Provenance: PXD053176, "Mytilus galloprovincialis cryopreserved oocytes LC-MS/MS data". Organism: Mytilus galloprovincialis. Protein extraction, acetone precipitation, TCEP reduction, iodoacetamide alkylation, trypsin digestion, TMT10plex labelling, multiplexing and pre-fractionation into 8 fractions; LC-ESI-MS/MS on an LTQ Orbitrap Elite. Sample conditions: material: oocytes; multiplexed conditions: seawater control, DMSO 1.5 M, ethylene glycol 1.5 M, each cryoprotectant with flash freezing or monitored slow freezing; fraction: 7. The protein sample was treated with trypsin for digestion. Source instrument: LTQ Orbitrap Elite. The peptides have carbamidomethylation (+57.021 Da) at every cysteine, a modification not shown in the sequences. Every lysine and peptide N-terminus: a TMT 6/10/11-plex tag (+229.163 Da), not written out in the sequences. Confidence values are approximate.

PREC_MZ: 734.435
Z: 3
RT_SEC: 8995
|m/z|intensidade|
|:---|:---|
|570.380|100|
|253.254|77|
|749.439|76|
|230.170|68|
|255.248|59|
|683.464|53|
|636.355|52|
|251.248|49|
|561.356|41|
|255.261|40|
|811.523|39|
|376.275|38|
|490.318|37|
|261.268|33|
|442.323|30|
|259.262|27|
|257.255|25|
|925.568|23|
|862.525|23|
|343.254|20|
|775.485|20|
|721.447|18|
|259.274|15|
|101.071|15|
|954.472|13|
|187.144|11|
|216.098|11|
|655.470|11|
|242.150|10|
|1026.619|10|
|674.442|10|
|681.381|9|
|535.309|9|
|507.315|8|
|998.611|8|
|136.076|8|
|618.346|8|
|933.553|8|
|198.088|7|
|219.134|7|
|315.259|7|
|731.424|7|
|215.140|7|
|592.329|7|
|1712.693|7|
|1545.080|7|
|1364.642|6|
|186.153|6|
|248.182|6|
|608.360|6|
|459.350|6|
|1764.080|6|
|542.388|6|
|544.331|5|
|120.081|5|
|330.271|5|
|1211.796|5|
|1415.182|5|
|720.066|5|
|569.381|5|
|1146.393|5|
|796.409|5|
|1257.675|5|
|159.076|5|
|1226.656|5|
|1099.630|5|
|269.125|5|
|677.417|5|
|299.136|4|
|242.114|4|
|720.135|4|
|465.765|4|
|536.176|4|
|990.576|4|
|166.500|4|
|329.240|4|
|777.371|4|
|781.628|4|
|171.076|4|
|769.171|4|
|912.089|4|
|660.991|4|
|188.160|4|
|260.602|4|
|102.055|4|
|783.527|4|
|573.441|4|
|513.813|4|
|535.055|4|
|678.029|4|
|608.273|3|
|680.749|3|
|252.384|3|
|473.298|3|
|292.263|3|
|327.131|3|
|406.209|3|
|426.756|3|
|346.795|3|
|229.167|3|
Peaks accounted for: y1 +K (376.275); y2 +N (490.318); y3 +A (561.356); y4 +L (674.442); y5 +T (775.485); y7 +SA (933.553); b1 +I (343.254); b2 +V (442.323); b3 +Q (570.380); b4 +I (683.464); b5 +Q (811.523); b6 +N (925.568); b7 +T (1026.619); y3-NH3 (544.331); a1 (315.259); a3 (542.388); a4 (655.470); a5 (783.527); a7 (998.611); immonium Q (101.071); immonium E (102.055); intact tag (230.170)
Possible sequences:
1. IVQIQNTLESATLANK: 0.98
Modifications: only the fixed ones; Bond coverage: 13 of 15; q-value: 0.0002; Protein: Protein transport protein DSL1/ZW10 (MGAL_10B093667, A0A8B6HF26); Location: 112-127; Organism: Mytilus galloprovincialis; Order not fixed by the main ion series: L8-E9, S10-A11